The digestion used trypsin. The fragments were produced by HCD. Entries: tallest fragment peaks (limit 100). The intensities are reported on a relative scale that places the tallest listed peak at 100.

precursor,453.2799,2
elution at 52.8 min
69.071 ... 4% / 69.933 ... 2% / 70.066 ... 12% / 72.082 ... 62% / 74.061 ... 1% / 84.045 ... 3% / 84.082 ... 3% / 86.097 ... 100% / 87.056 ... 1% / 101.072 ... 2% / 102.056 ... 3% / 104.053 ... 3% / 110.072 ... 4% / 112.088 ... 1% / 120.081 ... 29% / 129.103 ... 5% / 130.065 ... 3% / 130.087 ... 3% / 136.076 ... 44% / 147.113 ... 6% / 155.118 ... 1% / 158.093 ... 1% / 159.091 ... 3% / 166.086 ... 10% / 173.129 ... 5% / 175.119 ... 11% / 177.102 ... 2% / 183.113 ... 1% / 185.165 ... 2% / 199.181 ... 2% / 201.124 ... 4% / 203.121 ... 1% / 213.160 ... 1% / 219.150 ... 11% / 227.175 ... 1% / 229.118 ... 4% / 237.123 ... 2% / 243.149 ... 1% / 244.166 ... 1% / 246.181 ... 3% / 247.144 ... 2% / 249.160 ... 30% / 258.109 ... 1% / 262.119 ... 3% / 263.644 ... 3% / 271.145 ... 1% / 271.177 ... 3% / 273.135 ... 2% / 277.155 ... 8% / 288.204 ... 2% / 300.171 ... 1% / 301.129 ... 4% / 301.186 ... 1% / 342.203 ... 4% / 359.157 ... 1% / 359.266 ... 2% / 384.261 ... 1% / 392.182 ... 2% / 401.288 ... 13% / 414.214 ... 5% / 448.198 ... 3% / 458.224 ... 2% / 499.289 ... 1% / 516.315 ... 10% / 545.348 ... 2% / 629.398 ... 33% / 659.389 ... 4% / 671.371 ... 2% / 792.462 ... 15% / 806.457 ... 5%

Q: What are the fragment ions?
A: y1 +R = 175.119; y2 +I = 288.204; y3 +L = 401.288; y4 +D = 516.315; y5 +L = 629.398; y6 +Y = 792.462; b2 +IY = 277.155; y1-17 = 158.093; y2-17 = 271.177; y3-17 = 384.261; y4-17 = 499.289; a2 = 249.160; LI-28 internal = 199.181; LD-28 internal = 201.124; LI internal = 227.175; LD internal = 229.118; LDL internal = 342.203; YLD internal = 392.182; immonium L/I = 86.097; immonium R-17 = 112.088; immonium Y = 136.076

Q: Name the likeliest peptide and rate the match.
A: IYLDLIR
ID confidence: 90%
Probable second peptide in the scan: VFNWLVK (2+, m/z 453.27): y1 = 147.113; y2 = 246.181; b2 = 247.144; y3 = 359.266; y4 = 545.348; y5 = 659.389; y6 = 806.457